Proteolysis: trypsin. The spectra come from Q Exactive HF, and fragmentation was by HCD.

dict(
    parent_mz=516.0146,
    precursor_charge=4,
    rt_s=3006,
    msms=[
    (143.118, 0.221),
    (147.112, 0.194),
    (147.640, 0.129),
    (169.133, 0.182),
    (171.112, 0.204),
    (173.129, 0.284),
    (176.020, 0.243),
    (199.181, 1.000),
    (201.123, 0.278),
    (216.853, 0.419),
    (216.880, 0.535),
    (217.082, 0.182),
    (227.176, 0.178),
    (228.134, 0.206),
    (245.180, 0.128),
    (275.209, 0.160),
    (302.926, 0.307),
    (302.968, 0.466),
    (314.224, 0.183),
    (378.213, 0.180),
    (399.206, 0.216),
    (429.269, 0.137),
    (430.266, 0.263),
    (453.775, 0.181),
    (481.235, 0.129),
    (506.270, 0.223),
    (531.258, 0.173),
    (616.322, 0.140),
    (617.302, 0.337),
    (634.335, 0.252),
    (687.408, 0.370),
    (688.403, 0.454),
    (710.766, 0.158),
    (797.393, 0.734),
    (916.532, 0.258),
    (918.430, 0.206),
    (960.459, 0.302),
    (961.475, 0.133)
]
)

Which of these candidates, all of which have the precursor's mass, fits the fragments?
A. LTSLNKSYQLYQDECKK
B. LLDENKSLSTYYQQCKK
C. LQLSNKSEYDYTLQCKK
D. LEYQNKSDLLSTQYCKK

Answer: B, LLDENKSLSTYYQQCKK. Matched b and y ion counts: 3 for A, 10 for B, 4 for C and 3 for D.

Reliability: 99%
Peaks accounted for:
* 147.11 = y1 +K
* 275.21 = y2 +K
* 378.21 = y3 +C
* 506.27 = y4 +Q
* 634.34 = y5 +Q
* 797.39 = y6 +Y
* 399.21 = y6++
* 960.46 = y7 +Y
* 531.26 = y8++ +T
* 227.18 = b2 +LL
* 617.30 = y5-NH3
* 199.18 = a2